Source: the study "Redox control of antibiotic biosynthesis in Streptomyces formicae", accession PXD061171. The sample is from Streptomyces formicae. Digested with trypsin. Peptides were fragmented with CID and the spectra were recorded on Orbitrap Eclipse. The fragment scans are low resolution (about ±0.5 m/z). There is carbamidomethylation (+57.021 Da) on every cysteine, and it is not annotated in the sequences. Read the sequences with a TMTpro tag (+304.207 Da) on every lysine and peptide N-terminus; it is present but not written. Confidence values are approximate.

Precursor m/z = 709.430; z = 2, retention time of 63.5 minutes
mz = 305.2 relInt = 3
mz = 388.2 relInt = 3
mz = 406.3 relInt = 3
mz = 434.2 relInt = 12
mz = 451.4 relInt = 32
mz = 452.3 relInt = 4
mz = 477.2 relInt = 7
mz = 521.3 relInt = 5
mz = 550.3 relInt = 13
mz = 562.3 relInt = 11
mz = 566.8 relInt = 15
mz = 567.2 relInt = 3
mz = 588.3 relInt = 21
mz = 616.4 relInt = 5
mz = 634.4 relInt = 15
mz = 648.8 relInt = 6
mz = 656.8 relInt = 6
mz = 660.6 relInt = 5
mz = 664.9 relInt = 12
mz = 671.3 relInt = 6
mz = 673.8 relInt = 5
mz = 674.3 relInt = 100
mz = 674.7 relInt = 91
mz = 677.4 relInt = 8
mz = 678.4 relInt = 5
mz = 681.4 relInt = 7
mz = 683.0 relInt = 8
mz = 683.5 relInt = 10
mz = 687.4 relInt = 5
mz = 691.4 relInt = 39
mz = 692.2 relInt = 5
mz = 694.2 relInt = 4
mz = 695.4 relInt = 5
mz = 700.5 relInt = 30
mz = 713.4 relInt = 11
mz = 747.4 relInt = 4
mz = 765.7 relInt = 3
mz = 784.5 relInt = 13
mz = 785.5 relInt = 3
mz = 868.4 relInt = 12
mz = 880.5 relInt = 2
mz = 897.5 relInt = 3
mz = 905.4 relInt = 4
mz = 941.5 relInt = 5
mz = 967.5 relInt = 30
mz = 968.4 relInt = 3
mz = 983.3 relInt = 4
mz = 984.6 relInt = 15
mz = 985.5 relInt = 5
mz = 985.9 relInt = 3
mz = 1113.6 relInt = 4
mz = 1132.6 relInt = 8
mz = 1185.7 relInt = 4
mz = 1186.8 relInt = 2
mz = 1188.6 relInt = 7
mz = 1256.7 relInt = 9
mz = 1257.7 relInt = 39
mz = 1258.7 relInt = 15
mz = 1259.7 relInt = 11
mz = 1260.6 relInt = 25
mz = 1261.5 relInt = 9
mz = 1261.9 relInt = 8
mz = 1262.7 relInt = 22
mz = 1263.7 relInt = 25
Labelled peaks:
451.4,y1
550.3,y2
713.4,y3
784.5,y4
897.5,y5
984.6,y6
434.2,b1
521.3,b2
634.4,b3
868.4,b5
967.5,b6
695.4,y3-18
880.5,y5-17
616.4,b3-18
687.4,b4-18
406.3,a1
677.4,a4
700.5,parent-18^2
452.3,y1 iso1
785.5,y4 iso1
968.4,b6 iso1
985.5,y6 iso1
Candidate sequences:
1. ESLAYVK [confident]
Formula: C53[13C]14H110N10[15N]4O18; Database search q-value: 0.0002; Organism: Streptomyces formicae; Order not shown by the fragments: none